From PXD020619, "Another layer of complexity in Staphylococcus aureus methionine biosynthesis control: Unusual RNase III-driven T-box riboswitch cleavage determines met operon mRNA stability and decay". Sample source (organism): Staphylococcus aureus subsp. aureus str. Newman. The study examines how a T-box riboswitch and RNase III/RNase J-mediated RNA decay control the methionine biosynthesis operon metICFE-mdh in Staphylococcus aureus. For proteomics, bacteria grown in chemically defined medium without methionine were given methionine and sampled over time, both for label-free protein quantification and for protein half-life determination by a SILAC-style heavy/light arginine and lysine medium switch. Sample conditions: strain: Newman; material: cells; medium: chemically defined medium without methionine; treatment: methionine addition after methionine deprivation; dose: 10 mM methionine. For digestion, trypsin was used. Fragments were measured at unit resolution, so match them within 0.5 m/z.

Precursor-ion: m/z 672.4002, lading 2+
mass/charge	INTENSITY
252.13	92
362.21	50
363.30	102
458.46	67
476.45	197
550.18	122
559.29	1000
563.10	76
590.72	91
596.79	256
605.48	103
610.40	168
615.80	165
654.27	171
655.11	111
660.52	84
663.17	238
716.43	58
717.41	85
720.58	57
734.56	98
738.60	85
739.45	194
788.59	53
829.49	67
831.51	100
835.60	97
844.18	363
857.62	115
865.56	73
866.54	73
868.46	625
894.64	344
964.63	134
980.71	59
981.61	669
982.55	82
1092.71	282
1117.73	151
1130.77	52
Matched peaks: 252.13 -> y2 | 610.40 -> y5 | 739.45 -> y6 | 868.46 -> y7 | 981.61 -> y8 | 1117.73 -> y9 | 559.29 -> y9 2+ | 476.45 -> b4 | 605.48 -> b5 | 734.56 -> b6 | 865.56 -> b7 | 964.63 -> b8 | 1092.71 -> b9 | 362.21 -> y3-H2O | 458.46 -> b4-H2O | 716.43 -> b6-H2O | 717.41 -> b6-NH3 | 363.30 -> b3 or y3-NH3 | 982.55 -> y8 isotope
Candidate: LLK[+8.0142]LEEMVQPK[+8.0142]
Confidence: moderate, 65%
Could also be: LIK[+8.0142]LEEMVQPK[+8.0142], very low, 35%
Measured neutral mass: 1342.786 Da